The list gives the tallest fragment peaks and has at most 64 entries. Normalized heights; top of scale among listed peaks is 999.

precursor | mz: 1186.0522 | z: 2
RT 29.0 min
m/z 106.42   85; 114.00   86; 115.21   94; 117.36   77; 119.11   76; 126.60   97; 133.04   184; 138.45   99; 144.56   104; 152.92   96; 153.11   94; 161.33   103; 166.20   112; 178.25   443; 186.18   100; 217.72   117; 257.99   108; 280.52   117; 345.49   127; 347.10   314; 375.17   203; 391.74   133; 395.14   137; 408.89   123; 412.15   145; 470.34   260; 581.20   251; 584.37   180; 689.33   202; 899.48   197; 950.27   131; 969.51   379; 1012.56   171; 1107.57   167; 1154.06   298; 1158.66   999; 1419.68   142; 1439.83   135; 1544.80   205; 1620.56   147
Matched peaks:
mz,ion
133.04,immonium C(cam)
347.10,internal C[Carbamidomethyl]AD
395.14,b(3)
470.34,y(4)
581.20,b(5)
584.37,y(5)
689.33,internal PPHKDN
1154.06,precursor-CH4SO++
1158.66,y(10)
1544.80,y(13)
Candidates:
- AYC[Carbamidomethyl]ADVM[Oxidation]EQEPPHKDNPLLK, highly likely
Modified residues: carbamidomethylation on C3 and oxidation on M7
Monoisotopic mass: 2370.0984 Da
Bond coverage: 6 of 19
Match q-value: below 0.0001
Measured neutral mass: 2370.090 Da

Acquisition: Organism of origin: Prevotella intermedia ATCC 25611 = DSM 20706. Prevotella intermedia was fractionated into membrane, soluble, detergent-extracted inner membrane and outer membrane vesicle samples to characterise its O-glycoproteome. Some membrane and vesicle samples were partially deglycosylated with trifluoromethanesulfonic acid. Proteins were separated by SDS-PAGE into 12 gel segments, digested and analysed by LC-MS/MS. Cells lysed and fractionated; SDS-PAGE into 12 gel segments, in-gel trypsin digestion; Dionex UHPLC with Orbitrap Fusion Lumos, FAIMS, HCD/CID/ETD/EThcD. Sample conditions: strain: ATCC 25611. The sample was digested using trypsin. Instrument of acquisition: Orbitrap Fusion Lumos.